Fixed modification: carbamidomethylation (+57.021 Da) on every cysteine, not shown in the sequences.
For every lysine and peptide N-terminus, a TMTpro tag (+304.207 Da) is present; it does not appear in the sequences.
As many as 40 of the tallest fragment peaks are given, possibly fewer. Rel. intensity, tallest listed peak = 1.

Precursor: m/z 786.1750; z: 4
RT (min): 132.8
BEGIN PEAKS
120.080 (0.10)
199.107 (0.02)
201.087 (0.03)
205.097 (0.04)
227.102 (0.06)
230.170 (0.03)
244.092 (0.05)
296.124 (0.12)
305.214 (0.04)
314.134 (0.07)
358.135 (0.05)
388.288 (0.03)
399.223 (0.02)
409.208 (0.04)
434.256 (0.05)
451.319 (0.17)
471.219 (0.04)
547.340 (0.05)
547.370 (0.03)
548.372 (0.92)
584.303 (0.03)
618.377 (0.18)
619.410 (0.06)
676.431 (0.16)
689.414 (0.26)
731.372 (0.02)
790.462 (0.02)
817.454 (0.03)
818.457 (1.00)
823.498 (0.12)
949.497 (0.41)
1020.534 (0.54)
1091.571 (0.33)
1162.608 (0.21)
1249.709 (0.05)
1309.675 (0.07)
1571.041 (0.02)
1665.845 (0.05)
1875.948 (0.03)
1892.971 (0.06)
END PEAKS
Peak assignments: 818.457 [b5], 548.372 [y2], 1020.534 [b7], 949.497 [b6], 1091.571 [b8], 689.414 [b4], 1162.608 [b9], 618.377 [b3], 451.319 [y1], 676.431 [y4], 823.498 [y5], 296.124 [internal-PES-H2O], 120.080 [imm F], 1309.675 [b10], 314.134 [internal-PES], 227.102 [internal-PE], 1892.971 [b15], 619.410 [y3], 1665.845 [b13], 547.340 [b2], 244.092 [internal-NE], 1249.709 [y9], 434.256 [b1], 358.135 [internal-NEN], 471.219 [internal-LNEN], 205.097 [internal-FG], 305.214 [intact tag], 201.087 [internal-AE], 1875.948 [b15-NH3], 790.462 [a5], 199.107 [internal-PE-CO]
Ranking:
  ELAAEMAAAFLNENLPESIFGAPK (confidence 0.99)
Elemental formula: C130[13C]14H227N29[15N]4O42S | Monoisotopic mass: 3140.6713 Da | Intensity explained: 95% | Bonds covered: 17 of 23 | Protein match: Splicing factor 3B subunit 3 (Sf3b3, Q921M3) | Protein positions: 833-856 | Precursor neutral mass: 3140.671 Da | Residues whose order the peaks leave open: L11-E13, N14-L15, P16-I19

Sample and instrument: Source species: Mus musculus. Proteins were subjected to digestion with trypsin. Analysis was carried out on Orbitrap Fusion Lumos.